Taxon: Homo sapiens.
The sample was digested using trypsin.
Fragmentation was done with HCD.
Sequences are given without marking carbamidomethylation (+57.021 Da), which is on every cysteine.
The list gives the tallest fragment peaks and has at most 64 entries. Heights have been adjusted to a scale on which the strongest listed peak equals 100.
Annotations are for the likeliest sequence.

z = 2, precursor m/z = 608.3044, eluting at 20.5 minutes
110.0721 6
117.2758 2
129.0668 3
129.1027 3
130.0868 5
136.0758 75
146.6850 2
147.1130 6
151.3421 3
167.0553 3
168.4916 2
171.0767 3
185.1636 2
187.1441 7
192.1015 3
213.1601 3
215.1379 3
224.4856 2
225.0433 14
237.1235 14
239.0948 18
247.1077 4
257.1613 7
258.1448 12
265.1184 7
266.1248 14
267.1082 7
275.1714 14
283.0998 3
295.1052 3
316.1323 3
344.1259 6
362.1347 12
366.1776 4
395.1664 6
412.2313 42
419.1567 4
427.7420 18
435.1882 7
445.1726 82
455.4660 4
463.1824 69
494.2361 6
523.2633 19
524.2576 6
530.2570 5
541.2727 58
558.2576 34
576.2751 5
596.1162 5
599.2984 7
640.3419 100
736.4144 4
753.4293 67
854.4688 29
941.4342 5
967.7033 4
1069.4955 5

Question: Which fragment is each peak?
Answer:
y1: 147.1130
y2: 275.1714
y3: 412.2313
y4: 541.2727
y5: 640.3419
y6: 753.4293
y7: 854.4688
y7^2+: 427.7420
b3: 362.1347
b4: 463.1824
b8: 941.4342
b9: 1069.4955
y1-H2O: 129.1027
y1-NH3: 130.0868
y2-H2O: 257.1613
y2-NH3: 258.1448
y4-H2O: 523.2633
b3-H2O: 344.1259
b4-H2O: 445.1726
b5-H2O: 558.2576
a2: 171.0767
a4: 435.1882
parent-H2O^2+: 599.2984
int LV-CO: 185.1636
int TL-CO: 187.1441
int LV: 213.1601
int TL: 215.1379
int YT-CO: 237.1235
int YT-H2O: 247.1077
int YT: 265.1184
int HQ: 266.1248
int EH: 267.1082
int VEH: 366.1776
int EHQ: 395.1664
int VEHQ: 494.2361
imm H: 110.0721
imm Y: 136.0758

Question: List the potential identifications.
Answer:
- [-17.0265]-QSYTLVEHQK	0.99

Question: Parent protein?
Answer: Zinc finger protein 416 (ZNF416, Q9BWM5), residues 505 to 514.

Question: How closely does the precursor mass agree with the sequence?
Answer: Theoretical m/z 608.3039; mass error +0.9 ppm.